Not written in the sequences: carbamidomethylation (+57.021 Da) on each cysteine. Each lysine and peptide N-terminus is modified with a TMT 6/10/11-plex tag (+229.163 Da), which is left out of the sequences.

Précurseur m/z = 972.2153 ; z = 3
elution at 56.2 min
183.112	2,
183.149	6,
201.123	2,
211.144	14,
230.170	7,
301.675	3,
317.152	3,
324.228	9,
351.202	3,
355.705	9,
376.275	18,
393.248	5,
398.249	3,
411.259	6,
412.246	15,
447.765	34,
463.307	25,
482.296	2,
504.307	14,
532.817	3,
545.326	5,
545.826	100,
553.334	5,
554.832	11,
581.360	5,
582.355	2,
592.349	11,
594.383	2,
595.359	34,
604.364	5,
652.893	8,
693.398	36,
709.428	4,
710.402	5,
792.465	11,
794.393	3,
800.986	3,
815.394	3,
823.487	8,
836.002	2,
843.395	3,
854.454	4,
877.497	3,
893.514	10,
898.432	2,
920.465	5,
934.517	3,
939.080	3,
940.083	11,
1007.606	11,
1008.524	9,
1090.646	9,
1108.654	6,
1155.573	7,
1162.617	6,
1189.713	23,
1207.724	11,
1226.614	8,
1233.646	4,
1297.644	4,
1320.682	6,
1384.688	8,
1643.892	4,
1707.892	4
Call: LTHEIALTVPLLSAAM(ox)DTVTESK
Confidence: confident
Not ruled out: none close
Formula: C123[13C]8H222N28[15N]2O41S | Mass error: +3.5 ppm | Explained intensity: 87% | Backbone bonds with an ion: 19 of 22 | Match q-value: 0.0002 | Protein match: Inosine-5'-monophosphate dehydrogenase (guaB, A0A6P1ZEJ9) | Position in protein: 34-56 | Organism: Oceanidesulfovibrio marinus | Neutral mass: 2913.624 Da | Residues whose order the peaks leave open: L1-H3, M16-D17
Fragment matches: 183.11 [int TV-H2O], 183.15 [int PL-CO], 201.12 [int TV], 211.14 [int PL], 230.17 [cleaved tag], 324.23 [int PLL], 355.71 [b4++], 376.28 [y1+], 411.26 [int LTVP], 412.25 [b5++], 447.77 [b6++], 463.31 [y2+], 482.30 [int PLLSA], 504.31 [b7++], 545.83 [b8-H2O++], 553.33 [int PLLSAA], 554.83 [b8++], 581.36 [b3+], 592.35 [y3+], 595.36 [b9-H2O++], 604.36 [b9++], 652.89 [b10++], 693.40 [y4+], 709.43 [b11++], 710.40 [b4+], 792.47 [y5+], 823.49 [b5+], 836.00 [b14-H2O++], 854.45 [y14++], 893.51 [y6+], 1007.61 [b7+], 1090.65 [b8-H2O+], 1108.65 [b8+], 1155.57 [y8+], 1162.62 [y9-CH4SO+], 1189.71 [b9-H2O+], 1207.72 [b9+], 1226.61 [y9+], 1233.65 [y10-CH4SO+], 1297.64 [y10+], 1320.68 [y11-CH4SO+], 1384.69 [y11+], 1707.89 [y14+]

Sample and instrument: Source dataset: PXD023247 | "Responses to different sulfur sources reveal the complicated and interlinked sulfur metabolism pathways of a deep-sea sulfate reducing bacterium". The sample comes from Oceanidesulfovibrio marinus. Recorded for this sample: run type: fraction series; strain: CS1; material: cells. Peptides were produced with trypsin as the protease. Spectra from Q Exactive Plus, fragmentation method HCD.